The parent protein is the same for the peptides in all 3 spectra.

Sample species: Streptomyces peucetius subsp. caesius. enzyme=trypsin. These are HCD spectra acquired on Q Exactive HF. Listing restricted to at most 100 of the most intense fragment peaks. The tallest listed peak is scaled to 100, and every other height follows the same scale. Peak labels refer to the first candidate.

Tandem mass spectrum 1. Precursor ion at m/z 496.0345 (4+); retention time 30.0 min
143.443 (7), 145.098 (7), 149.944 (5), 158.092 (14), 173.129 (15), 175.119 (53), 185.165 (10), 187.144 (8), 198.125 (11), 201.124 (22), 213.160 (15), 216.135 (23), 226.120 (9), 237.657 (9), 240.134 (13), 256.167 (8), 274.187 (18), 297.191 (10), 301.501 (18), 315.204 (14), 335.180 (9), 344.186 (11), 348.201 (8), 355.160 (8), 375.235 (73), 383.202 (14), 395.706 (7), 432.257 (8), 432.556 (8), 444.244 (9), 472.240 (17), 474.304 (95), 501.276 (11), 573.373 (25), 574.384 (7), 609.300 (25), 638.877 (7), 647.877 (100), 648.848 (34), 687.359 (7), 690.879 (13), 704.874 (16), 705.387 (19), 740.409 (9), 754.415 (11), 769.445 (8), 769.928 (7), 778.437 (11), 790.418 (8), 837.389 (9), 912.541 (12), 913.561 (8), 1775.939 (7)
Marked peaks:
- y1+, 175.119
- y2+, 274.187
- y3+, 375.235
- y4+, 474.304
- y4++, 237.657
- y5+, 573.373
- y8+, 912.541
- y11++, 647.877
- y11+++, 432.257
- y12++, 705.387
- y13++, 769.445
- b2+, 216.135
- b3+, 315.204
- b4+, 444.244
- b6+, 687.359
- b6++, 344.186
- b11+++, 432.556
- b12++, 704.874
- b13++, 754.415
- y1-NH3+, 158.092
- y11-H2O++, 638.877
- b2-H2O+, 198.125
- b3-H2O+, 297.191
- b6-H2O++, 335.180
- internal-VT-CO, 173.129
- internal-IV-CO, 185.165
- internal-VT, 201.124
- internal-IV, 213.160
- internal-PER, 383.202
- internal-VEKD, 472.240
- internal-PERPE, 609.300
Match: SKVEKDPERPEIVVTVR (confidence 0.99)

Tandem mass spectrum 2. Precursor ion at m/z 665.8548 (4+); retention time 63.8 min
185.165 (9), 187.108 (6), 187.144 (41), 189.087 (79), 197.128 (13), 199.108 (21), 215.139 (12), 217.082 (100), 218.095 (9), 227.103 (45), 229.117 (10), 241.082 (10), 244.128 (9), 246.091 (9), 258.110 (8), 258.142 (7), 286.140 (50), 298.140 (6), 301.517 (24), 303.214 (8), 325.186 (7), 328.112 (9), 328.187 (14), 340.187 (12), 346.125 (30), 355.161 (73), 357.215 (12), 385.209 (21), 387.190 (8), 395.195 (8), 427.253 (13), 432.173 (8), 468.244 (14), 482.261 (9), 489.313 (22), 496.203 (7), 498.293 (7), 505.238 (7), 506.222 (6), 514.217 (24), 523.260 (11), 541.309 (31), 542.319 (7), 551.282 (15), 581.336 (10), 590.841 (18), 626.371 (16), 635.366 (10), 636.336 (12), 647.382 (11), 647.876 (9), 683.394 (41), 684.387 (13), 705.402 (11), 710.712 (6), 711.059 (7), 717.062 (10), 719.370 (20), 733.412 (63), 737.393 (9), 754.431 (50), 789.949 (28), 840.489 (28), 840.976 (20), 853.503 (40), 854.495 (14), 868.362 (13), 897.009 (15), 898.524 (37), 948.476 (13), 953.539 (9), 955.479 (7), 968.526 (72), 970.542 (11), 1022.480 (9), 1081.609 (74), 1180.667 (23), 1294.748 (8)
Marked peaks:
- y2+, 303.214
- y4+, 489.313
- y5+, 626.371
- y6+, 683.394
- y7+, 754.431
- y8+, 853.503
- y8++, 427.253
- y9+, 968.526
- y10+, 1081.609
- y10++, 541.309
- y11+, 1180.667
- y11++, 590.841
- y12++, 647.382
- y14++, 733.412
- y15++, 789.949
- y16++, 840.489
- y17++, 897.009
- b2+, 217.082
- b3+, 346.125
- b5+, 514.217
- b8+, 868.362
- y7-NH3+, 737.393
- b3-H2O+, 328.112
- b5-H2O+, 496.203
- a2+, 189.087
- internal-SV, 187.108
- internal-LT-CO, 187.144
- internal-LT-H2O, 197.128
- internal-EP-CO, 199.108
- internal-LT, 215.139
- internal-EP, 227.103
- internal-DL, 229.117
- internal-EQ, 258.110
- internal-IGD, 286.140
- internal-EPA, 298.140
- internal-DLV, 328.187
- internal-PEQ, 355.161
- internal-GDLV, 385.209
- internal-TIGD, 387.190
- internal-EPAP, 395.195
- internal-PEQL, 468.244
- internal-PAPEQL, 636.336
Match: SEEPAPEQLTIGDLVIDVAGHSVKR (confidence 0.99)

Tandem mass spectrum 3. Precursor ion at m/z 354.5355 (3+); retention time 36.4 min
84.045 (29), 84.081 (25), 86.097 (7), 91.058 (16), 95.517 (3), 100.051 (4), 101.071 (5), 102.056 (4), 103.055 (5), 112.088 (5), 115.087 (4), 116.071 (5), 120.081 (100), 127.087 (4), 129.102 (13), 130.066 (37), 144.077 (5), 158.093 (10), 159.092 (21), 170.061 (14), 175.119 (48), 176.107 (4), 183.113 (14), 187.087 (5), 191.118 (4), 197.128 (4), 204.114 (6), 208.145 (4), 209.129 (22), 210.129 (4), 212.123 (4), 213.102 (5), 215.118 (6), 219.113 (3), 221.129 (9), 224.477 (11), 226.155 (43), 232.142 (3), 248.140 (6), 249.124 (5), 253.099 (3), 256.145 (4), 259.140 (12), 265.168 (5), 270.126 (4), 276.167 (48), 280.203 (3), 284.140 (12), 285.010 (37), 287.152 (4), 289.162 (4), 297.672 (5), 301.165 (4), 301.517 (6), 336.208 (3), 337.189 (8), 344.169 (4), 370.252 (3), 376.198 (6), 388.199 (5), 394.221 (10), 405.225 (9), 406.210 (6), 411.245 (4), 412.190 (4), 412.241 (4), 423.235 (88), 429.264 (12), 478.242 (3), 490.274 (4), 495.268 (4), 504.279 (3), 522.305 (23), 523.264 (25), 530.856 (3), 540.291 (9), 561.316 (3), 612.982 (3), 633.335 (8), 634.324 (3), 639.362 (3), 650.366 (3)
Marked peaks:
- y1+, 175.119
- y2+, 276.167
- y3+, 423.235
- y3++, 212.123
- y4+, 522.305
- y5+, 650.366
- b2+, 226.155
- b4+, 540.291
- b5+, 639.362
- y1-NH3+, 158.093
- y2-NH3+, 259.140
- y3-H2O+, 405.225
- y3-NH3+, 406.210
- y5-NH3+, 633.335
- b2-H2O+, 208.145
- b2-NH3+, 209.129
- b3-H2O+, 394.221
- b4-NH3+, 523.264
- internal-FT-CO, 221.129
- internal-FT, 249.124
- internal-PW-CO, 256.145
- internal-PW, 284.140
- imm Q-NH3, 84.045
- imm K-NH3, 84.081
- imm Q, 101.071
- imm R-NH3, 112.088
- imm F, 120.081
- imm W, 159.092
Match: KPWQVFTR (confidence 0.99)

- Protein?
  DNA-binding response regulator MtrA (mtrA, A0ABY6I871).

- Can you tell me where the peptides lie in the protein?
  SEEPAPEQLTIGDLVIDVAGHSVKR (120-144), KPWQVFTR (165-172), SKVEKDPERPEIVVTVR (200-216).

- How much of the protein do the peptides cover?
  Sequence coverage: 50/225 residues, 22%.